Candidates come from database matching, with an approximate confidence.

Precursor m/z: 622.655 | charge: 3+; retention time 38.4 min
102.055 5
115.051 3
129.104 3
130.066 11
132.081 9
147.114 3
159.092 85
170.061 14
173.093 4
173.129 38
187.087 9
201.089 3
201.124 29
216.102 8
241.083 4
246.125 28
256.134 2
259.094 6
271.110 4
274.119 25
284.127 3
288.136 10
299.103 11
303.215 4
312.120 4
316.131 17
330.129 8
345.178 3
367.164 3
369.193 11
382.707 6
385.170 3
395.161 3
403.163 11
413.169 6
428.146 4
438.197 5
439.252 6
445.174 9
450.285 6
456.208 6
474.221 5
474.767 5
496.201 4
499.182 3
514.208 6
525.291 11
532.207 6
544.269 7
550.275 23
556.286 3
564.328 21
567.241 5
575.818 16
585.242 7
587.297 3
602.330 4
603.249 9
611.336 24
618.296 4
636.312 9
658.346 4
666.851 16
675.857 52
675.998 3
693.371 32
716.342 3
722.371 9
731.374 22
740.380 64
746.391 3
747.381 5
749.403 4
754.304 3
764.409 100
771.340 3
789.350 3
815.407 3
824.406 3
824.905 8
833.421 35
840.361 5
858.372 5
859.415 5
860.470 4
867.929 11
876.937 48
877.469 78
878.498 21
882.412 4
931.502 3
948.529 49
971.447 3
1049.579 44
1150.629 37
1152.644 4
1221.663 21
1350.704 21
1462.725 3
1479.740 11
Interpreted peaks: 147.114 y_1 +K; 303.215 y_2 +R; 450.285 y_3 +F; 564.328 y_4 +N; 693.371 y_5 +E; 764.409 y_6 +A; 382.707 y_6 2+; 439.252 y_7 2+ +I; 948.529 y_8 +A; 474.767 y_8 2+; 1049.579 y_9 +T; 525.291 y_9 2+; 1150.629 y_10 +T; 575.818 y_10 2+; 1221.663 y_11 +A; 611.336 y_11 2+; 1350.704 y_12 +E; 675.857 y_12 2+; 1479.740 y_13 +E; 740.380 y_13 2+; 833.421 y_14 2+ +W; 876.937 y_15 2+ +S; 201.124 b_2 +IS; 129.104 y_1-H2O; 746.391 y_6-H2O; 747.381 y_6-NH3; 860.470 y_7-NH3; 931.502 y_8-NH3; 602.330 y_11-H2O 2+; 666.851 y_12-H2O 2+; 1462.725 y_13-NH3; 731.374 y_13-H2O 2+; 824.406 y_14-H2O 2+; 824.905 y_14-NH3 2+; 867.929 y_15-H2O 2+; 369.193 b_3-H2O; 971.447 b_9-H2O; 173.129 a_2; 173.093 internal-AT; 201.089 internal-EA; 241.083 internal-EE-H2O; 246.125 internal-SW-CO; 259.094 internal-EE; 274.119 internal-SW; 288.136 internal-WE-CO; 312.120 internal-EEA-H2O; 316.131 internal-WE; 330.129 internal-EEA; 345.178 internal-ATTA; 403.163 internal-SWE; 445.174 internal-WEE; 532.207 internal-SWEE; 102.055 E immonium; 159.092 W immonium
Proposed peptide: ISWEEATTAIAENFRK
Probability correct: 0.99
Matched intensity: 74% | Bonds covered: 15 of 15 | Protein match: Dimethyl sulfoxide reductase DmsA (DEACI_1722, A0A8S0WHC7) | Location: 132-147 | Neutral mass: 1864.943 Da | Order not shown by the fragments: none

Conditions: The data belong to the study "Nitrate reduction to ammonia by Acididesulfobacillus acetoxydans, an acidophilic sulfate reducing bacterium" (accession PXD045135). Sample species: Acididesulfobacillus acetoxydans. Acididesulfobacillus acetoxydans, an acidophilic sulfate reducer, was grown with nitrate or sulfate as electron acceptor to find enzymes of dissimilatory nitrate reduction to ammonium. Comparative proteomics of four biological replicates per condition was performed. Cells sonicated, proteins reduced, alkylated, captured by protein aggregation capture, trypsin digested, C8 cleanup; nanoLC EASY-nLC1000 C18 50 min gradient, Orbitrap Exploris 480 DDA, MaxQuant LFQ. Sample details: strain: DSM 29876; material: cells; medium: anoxic basal medium with glycerol and yeast extract; time: mid-exponential phase; treatment: nitrate as electron acceptor (20 mM nitrate). Protease for the digest: trypsin. These are HCD spectra acquired on Orbitrap Exploris 480.